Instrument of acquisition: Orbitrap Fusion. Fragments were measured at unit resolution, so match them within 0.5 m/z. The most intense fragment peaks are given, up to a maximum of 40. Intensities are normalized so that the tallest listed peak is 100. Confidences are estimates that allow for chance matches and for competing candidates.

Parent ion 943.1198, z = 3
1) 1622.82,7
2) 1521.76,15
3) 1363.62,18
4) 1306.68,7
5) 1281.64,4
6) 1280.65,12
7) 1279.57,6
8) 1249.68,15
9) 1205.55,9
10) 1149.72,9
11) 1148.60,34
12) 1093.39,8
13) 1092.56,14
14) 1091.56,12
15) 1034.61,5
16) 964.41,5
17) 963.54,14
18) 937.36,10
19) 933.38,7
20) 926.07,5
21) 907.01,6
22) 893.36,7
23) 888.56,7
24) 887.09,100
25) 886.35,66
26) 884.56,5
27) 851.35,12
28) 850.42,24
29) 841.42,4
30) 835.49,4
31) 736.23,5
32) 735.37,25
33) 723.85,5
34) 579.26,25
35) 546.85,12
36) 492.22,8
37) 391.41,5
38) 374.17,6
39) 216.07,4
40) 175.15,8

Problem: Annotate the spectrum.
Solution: {"y1": 175.15, "y4": 492.22, "y5": 579.26, "y7": 735.37, "y8": 850.42, "y9": 963.54, "y10": 1034.61, "y11": 1091.56, "y12": 1148.60, "y13": 1249.68, "y16": 1521.76, "y17": 1622.82, "b8": 893.36, "b10": 1092.56, "b10++": 546.85, "b11": 1205.55, "b12": 1306.68, "b19++": 933.38, "y14 or b13": 1363.62, "p-H2O+++": 937.36, "y7 iso1": 736.23, "y8 iso1": 851.35, "y9 iso1": 964.41, "b10 iso1": 1093.39, "y12 iso1": 1149.72}

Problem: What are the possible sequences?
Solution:
#1 M[Oxidation]KDLSSNTQALTGTNTGGAIDGVSTTDR, 0.99

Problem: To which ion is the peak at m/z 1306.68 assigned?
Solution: That peak, m/z 1306.68, is b12: the first 12 residues (MKDLSSNTQALT), charge 1+.

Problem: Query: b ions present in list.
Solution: b8, b10, b11, b12 and b19.

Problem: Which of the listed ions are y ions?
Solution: y1, y4, y5, y7, y8, y9, y10, y11, y12, y13, y16 and y17.